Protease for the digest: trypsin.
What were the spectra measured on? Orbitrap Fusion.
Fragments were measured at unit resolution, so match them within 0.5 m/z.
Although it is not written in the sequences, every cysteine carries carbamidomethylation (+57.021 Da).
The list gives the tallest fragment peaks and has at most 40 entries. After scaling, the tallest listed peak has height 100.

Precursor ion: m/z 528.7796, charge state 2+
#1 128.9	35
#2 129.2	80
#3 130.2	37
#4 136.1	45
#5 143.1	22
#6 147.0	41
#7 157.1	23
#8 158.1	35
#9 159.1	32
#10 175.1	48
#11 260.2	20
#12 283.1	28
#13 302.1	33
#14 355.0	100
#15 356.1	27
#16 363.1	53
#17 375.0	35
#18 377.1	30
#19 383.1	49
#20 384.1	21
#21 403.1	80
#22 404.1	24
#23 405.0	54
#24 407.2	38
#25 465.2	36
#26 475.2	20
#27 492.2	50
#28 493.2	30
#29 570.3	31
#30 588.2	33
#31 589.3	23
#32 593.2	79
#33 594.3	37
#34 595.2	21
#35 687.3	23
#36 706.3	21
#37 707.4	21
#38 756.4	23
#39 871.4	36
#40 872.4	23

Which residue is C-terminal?
K (lysine).

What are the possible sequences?
GKDWYFLK
Posterior probability: 99%
Could also be: none close

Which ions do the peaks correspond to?
y1 = 147.0, y2 = 260.2, y3 = 407.2, y4 = 570.3, y5 = 756.4, y6 = 871.4, b3-H2O = 283.1, a2 = 158.1, Y immonium = 136.1, y6 isotope = 872.4